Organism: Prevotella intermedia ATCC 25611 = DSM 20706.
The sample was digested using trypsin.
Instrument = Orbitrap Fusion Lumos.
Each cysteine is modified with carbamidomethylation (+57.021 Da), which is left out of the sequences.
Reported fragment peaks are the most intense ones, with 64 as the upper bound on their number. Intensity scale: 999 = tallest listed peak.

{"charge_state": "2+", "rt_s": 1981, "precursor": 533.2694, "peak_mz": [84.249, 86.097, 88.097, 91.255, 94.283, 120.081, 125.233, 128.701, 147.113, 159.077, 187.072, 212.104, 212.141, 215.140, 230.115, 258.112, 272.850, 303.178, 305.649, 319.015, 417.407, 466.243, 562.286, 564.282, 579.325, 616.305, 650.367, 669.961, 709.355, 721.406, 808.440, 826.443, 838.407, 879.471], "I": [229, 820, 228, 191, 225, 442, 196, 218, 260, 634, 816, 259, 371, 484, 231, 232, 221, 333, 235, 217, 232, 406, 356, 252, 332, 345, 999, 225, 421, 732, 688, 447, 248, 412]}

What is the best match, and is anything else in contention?
DAASAALYGAR (99%)

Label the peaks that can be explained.
303.178 y3 | 466.243 y4 | 579.325 y5 | 650.367 y6 | 721.406 y7 | 808.440 y8 | 879.471 y9 | 187.072 b2 | 258.112 b3 | 159.077 a2 | 230.115 a3 | 86.097 Imm-L/I

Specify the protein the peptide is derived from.
TonB-dependent receptor plug domain protein/RagA protein (PIOMA14_I_1589, A0A0S3UKS1), residues 208 to 218 (shared; other genes: 13).

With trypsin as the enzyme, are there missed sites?
No site was missed.

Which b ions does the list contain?
b2 and b3.